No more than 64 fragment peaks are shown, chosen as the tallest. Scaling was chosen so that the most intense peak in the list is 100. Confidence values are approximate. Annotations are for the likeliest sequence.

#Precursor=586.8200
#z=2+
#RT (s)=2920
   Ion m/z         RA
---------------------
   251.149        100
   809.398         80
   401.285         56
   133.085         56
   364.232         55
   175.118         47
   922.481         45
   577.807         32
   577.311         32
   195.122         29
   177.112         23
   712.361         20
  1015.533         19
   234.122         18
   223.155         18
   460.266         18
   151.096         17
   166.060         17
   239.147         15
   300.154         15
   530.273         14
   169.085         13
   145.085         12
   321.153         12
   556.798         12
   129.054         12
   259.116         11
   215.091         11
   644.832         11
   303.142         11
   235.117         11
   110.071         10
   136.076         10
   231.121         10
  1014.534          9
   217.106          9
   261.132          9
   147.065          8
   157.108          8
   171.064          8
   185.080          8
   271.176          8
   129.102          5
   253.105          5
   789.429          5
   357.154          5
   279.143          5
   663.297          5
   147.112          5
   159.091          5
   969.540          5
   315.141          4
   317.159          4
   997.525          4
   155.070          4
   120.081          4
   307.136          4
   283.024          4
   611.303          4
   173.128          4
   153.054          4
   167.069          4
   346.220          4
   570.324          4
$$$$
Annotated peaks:
147.11 → y1 +K
611.30 → y5
809.40 → y7 +PT
922.48 → y8 +L
530.27 → y9++ +H
251.15 → b2 +LH
364.23 → b3 +L
129.10 → y1-H2O
346.22 → b3-H2O
223.16 → a2
577.81 → prec-H2O++
663.30 → internal-PTYSVD
110.07 → immonium H
136.08 → immonium Y
Ranking:
- LHLPTYSVDK - 99%
Chemical formula: C54H85N13O16
Theoretical neutral mass: 1171.6237 Da
Intensity explained: 37%
Source protein: Serine/threonine-protein kinase ULK4 (ULK4, Q96C45)
Protein's organism: Homo sapiens

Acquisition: Biological source: Homo sapiens. Fragmentation by HCD.